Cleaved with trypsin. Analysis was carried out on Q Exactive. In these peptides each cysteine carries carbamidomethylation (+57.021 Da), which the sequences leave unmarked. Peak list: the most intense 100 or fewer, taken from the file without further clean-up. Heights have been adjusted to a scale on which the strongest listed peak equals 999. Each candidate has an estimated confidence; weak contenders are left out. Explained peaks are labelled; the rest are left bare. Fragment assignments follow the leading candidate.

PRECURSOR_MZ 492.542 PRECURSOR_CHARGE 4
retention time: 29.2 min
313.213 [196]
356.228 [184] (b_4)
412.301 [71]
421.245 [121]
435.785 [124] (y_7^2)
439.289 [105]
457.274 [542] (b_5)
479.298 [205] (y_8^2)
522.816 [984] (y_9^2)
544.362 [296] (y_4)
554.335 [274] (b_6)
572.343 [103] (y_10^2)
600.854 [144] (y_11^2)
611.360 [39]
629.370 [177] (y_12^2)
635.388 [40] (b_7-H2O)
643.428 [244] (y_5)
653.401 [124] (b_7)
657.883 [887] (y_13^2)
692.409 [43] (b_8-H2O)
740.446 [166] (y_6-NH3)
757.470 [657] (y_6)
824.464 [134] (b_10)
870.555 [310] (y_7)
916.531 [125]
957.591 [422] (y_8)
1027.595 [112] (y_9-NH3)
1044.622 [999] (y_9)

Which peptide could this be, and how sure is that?
GGLKTPVGGGVSSLNVQLRK
Est. probability: 0.99

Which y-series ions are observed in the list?
y4, y5, y6, y7, y8, y9, y10, y11, y12 and y13.

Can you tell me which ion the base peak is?
The ion y_9 gives the peak at m/z 1044.622; it corresponds to the last 9 residues (SSLNVQLRK), charge 1+.